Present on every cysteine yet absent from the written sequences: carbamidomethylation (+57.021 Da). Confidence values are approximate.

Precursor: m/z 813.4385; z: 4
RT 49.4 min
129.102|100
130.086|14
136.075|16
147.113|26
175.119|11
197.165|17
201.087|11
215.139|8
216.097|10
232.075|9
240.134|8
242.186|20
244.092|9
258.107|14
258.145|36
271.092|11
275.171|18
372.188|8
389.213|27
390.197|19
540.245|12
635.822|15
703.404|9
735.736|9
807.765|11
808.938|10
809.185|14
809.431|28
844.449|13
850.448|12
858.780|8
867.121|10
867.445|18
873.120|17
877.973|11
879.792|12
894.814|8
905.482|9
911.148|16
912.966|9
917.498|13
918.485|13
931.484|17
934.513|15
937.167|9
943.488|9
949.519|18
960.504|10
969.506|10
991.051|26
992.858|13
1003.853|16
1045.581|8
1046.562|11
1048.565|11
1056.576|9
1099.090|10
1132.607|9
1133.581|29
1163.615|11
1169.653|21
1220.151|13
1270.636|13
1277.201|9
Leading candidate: KLAEQELIETSERVQLLHSQNTSLIN[Deamidated]QK [75%]; or KLAEQELIETSERVQLLHSQN[Deamidated]TSLINQK [10%]; or KLAEQELIETSERVQLLHSQ[Deamidated]NTSLINQK [5%]
Precursor neutral mass: 3249.725 Da
Labelled peaks for the first candidate: 129.10 is y_1-H2O, 130.09 is y_1-NH3, 147.11 is y_1, 201.09 is int. AE, 216.10 is int. SQ, 242.19 is b_2, 244.09 is int. N[Deamidated]Q, 258.11 is int. EQ, 258.15 is y_2-NH3, 275.17 is y_2, 372.19 is y_3-H2O, 390.20 is y_3, 635.82 is y_11²⁺, 703.40 is y_6, 735.74 is b_19³⁺, 808.94 is prec-H2O⁴⁺, 809.19 is prec-NH3⁴⁺, 809.43 is prec-NH3⁴⁺ 13C, 877.97 is b_15²⁺, 918.49 is y_8, 934.51 is b_16²⁺, 937.17 is y_24³⁺, 991.05 is b_17²⁺, 992.86 is b_26³⁺, 1003.85 is y_26³⁺, 1046.56 is y_9, 1048.57 is y_18²⁺, 1099.09 is y_19²⁺, 1133.58 is y_10, 1163.62 is y_20²⁺, 1220.15 is y_21²⁺, 1270.64 is y_11

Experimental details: The sample was sourced from Homo sapiens. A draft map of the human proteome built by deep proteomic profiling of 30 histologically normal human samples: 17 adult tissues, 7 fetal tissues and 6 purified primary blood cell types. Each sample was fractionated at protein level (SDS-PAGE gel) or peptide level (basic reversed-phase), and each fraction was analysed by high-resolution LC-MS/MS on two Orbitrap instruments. Conditions of this sample: clinical group: histologically normal; time: fetal; material: heart; extract: basic reversed-phase peptide fractionation; method: basic reversed-phase fractionation, LTQ Orbitrap Elite; fraction: 04. Proteins were cut into peptides with trypsin. Frag. method: HCD.